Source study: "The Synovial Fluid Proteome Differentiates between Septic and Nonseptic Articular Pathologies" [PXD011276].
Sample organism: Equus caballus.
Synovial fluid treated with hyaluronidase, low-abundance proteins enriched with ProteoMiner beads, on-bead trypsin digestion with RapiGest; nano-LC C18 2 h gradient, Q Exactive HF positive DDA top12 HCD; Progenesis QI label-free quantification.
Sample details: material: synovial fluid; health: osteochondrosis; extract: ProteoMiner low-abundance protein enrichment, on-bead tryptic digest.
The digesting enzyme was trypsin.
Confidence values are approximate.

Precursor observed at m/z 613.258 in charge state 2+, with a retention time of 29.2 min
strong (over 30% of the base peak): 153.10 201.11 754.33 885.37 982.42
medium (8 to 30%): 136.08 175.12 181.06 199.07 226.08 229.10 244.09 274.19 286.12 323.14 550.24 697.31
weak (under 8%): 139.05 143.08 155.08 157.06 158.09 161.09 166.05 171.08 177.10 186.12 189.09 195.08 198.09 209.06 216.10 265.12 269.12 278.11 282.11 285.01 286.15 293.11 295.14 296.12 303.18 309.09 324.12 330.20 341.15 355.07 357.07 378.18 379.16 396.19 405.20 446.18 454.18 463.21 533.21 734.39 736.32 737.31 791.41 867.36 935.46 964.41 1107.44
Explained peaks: 175.12 is y1 +R; 303.18 is y2 +Q; 463.21 is y3 +C[Carbamidomethyl]; 550.24 is y4 +S; 697.31 is y5 +F; 754.33 is y6 +G; 885.37 is y7 +M; 982.42 is y8 +P; 244.09 is b2 +EN; 341.15 is b3 +P; 158.09 is y1-NH3; 286.15 is y2-NH3; 446.18 is y3-NH3; 533.21 is y4-NH3; 736.32 is y6-H2O; 737.31 is y6-NH3; 867.36 is y7-H2O; 964.41 is y8-H2O; 226.08 is b2-H2O; 323.14 is b3-H2O; 324.12 is b3-NH3; 454.18 is b4-H2O; 216.10 is a2; 201.11 is int(PM-CO); 229.10 is int(PM); 286.12 is int(PMG)
Peptide matches:
1) ENPMGFSC[Carbamidomethyl]QR, high, 99%
Molecular formula: C49H76N16O17S2
Monoisotopic mass: 1224.5016 Da
Explained intensity: 68%
Bonds covered: 8 of 9
Taxon: Equus caballus
Measured neutral mass: 1224.501 Da